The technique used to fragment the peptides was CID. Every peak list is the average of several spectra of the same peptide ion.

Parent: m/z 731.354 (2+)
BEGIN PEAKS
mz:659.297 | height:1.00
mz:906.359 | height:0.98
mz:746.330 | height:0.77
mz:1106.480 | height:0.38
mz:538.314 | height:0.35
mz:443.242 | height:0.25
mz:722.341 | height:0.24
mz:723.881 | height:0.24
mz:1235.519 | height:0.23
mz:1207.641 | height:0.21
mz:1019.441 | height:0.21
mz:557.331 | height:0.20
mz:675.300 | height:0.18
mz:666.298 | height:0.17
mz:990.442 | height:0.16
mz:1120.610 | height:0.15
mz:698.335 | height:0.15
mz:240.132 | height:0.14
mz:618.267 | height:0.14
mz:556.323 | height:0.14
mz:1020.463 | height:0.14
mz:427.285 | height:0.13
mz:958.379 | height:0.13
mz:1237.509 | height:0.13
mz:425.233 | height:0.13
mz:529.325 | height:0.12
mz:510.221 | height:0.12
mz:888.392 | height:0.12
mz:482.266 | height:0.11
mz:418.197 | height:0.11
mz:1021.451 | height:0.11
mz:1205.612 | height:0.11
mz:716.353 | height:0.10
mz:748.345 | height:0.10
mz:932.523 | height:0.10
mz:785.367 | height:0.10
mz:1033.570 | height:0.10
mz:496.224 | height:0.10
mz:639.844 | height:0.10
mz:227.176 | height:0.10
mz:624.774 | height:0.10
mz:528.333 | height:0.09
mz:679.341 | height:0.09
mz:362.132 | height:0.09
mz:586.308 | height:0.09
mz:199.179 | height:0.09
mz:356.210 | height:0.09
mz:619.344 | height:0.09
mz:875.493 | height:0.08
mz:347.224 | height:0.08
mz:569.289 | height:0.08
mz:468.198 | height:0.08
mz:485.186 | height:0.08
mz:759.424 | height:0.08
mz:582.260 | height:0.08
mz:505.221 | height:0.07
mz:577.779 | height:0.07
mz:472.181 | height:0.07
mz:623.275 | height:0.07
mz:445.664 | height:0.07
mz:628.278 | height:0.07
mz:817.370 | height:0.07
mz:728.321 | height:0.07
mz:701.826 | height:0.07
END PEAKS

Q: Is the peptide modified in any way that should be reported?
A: Yes; carbamidomethylation on C6.

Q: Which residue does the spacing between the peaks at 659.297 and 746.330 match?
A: Delta = 87.033; match: serine (S) (residue mass 87.032).

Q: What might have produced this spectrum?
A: LLESLC(+57.02)SPGSNER, 0.99

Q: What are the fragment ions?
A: a2 = 199.179, b2 = 227.176, b3 = 356.210, y3 = 418.197, b4-H2O = 425.233, b4 = 443.242, int. PGSNE = 485.186, y4 = 505.221, y9++ = 510.221, a5 = 528.333, b5-H2O = 538.314, b5 = 556.323, y11++ = 618.267, y6 = 659.297, y12-NH3++ = 666.298, b6-H2O = 698.335, b6 = 716.353, p-H2O++ = 722.341, y7-H2O = 728.321, y7 = 746.330, b7-H2O = 785.367, y8 = 906.359, y9 = 1019.441, y10 = 1106.480, y11 = 1235.519

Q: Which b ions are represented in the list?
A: b2, b3, b4, b5 and b6.